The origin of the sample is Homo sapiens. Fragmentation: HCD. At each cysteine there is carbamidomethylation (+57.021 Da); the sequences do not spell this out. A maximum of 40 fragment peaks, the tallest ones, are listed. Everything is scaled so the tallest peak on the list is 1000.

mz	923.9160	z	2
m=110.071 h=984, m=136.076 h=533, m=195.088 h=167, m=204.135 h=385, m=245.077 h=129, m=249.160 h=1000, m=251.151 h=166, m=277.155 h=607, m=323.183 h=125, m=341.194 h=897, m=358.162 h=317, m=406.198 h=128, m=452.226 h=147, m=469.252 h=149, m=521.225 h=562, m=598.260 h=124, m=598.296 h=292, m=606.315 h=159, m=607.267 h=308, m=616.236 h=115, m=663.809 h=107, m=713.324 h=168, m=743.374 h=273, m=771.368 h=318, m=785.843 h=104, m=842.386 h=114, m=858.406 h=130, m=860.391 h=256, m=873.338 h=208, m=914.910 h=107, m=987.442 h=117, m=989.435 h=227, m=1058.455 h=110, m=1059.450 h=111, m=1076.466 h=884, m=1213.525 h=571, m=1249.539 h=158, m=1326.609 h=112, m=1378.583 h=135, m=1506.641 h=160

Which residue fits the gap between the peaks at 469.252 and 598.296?
A residue mass of 129.043, that of glutamate (E), matches the observed gap of 129.044.

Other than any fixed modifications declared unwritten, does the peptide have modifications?
Nope.

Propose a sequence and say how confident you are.
YLEDLHSEFDEQHGK (99%)

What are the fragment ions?
imm. H = 110.07, imm. Y = 136.08, int HG = 195.09, y2 = 204.14, int ED = 245.08, a2 = 249.16, int LH = 251.15, b2 = 277.16, y3-H2O = 323.18, y3 = 341.19, int LED = 358.16, b3 = 406.20, y4-NH3 = 452.23, y4 = 469.25, b4 = 521.23, y10-H2O 2+ = 598.26, y5 = 598.30, y10 2+ = 607.27, y11 2+ = 663.81, y6 = 713.32, a6 = 743.37, b6 = 771.37, y13 2+ = 785.84, y14 2+ = 842.39, b7 = 858.41, y7 = 860.39, parent-H2O 2+ = 914.91, b8 = 987.44, y8 = 989.44, y9-H2O = 1058.46, y9-H2O 13C = 1059.45, y9 = 1076.47, y10 = 1213.53, b10 = 1249.54, y11 = 1326.61, b11 = 1378.58, b12 = 1506.64

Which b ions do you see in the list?
b2, b3, b4, b6, b7, b8, b10, b11 and b12.

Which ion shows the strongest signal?
The peak at m/z 249.160 is assigned to a2, which represents the first 2 residues (YL), charge 1+, minus CO.